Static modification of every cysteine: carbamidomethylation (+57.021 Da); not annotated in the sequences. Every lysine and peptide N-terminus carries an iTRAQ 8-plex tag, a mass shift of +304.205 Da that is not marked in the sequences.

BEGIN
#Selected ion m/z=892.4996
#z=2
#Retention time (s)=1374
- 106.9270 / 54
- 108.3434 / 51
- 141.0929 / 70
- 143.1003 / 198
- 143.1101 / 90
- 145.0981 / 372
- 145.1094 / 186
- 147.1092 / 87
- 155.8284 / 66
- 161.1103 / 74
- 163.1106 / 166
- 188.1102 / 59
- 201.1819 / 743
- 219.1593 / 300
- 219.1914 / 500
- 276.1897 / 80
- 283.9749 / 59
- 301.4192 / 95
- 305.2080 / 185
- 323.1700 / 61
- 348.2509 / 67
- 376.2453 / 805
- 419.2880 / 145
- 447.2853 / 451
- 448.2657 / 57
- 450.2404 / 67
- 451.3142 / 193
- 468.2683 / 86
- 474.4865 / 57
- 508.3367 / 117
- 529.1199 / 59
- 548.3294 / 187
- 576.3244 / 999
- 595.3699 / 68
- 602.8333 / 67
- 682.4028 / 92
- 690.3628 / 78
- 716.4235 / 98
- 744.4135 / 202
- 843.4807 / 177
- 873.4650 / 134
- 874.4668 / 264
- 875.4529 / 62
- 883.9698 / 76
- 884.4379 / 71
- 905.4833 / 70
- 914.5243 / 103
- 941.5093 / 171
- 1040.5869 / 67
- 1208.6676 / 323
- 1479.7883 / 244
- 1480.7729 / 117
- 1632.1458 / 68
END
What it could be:
1. AAEPAVATSSSGK [99%]
PTMs: only the fixed ones | Chemical formula: C62[13C]14H130N20[15N]2O26 | Calculated monoisotopic mass: 1782.9937 Da | Matched intensity: 48% | Bonds covered: 10 of 12 | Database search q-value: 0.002 | From protein: Medium-chain specific acyl-CoA dehydrogenase, mitochondrial (C7M84_025422, A0A423TY88) | Residues whose order the peaks leave open: P4-A5, T8-S9
Fragment assignments: 576.32 b3, 376.25 b1, 447.29 b2, 1208.67 y10, 744.41 b5, 451.31 y1, 548.33 a3, 305.21 intact tag, 843.48 b6, 941.51 y7, 419.29 a2, 508.34 y2, 914.52 b7, 716.42 a5, 682.40 y4, 883.97 prec-NH3^2, 595.37 y3, 348.25 a1, 1040.59 y8

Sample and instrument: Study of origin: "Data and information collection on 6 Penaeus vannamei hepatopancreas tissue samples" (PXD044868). Source species: Penaeus vannamei. Recorded for this sample: material: hepatopancreas; treatment: white spot syndrome virus infection; time: 12 h post infection. Proteolysis was carried out with trypsin. Spectra from Q Exactive HF.